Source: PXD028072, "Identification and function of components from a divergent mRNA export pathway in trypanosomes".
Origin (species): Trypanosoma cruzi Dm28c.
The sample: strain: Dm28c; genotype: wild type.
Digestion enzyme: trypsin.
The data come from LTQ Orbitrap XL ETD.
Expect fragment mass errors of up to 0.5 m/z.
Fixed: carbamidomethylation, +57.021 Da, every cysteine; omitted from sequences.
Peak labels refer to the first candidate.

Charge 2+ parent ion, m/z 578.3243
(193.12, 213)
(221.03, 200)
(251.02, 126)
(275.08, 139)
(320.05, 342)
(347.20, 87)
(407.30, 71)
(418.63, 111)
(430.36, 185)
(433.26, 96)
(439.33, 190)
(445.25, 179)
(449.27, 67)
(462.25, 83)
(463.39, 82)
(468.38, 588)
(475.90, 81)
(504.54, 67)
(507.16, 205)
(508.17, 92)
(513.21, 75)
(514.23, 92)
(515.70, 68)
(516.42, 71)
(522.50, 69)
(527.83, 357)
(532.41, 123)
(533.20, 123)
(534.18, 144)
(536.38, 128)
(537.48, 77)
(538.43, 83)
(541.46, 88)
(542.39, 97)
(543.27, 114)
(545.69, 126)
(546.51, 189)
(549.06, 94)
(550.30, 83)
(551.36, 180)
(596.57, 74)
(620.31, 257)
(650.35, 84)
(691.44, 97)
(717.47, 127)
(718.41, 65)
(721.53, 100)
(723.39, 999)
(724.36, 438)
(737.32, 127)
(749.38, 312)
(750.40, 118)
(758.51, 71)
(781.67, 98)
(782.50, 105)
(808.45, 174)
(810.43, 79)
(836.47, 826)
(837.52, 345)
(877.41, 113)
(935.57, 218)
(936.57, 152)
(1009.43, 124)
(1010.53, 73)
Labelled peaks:
- 275.08: y2
- 445.25: y4
- 723.39: y6
- 836.47: y7
- 935.57: y8
- 468.38: y8++
- 221.03: b2
- 320.05: b3
- 433.26: b4
- 810.43: b7
- 1009.43: b9
- 543.27: y5-NH3
- 193.12: a2
- 724.36: y6 M+1
- 837.52: y7 M+1
- 936.57: y8 M+1
- 1010.53: b9 M+1
Likeliest peptide: GYVIYDVAKK (prob. 99%)
Neutral mass: 1154.634 Da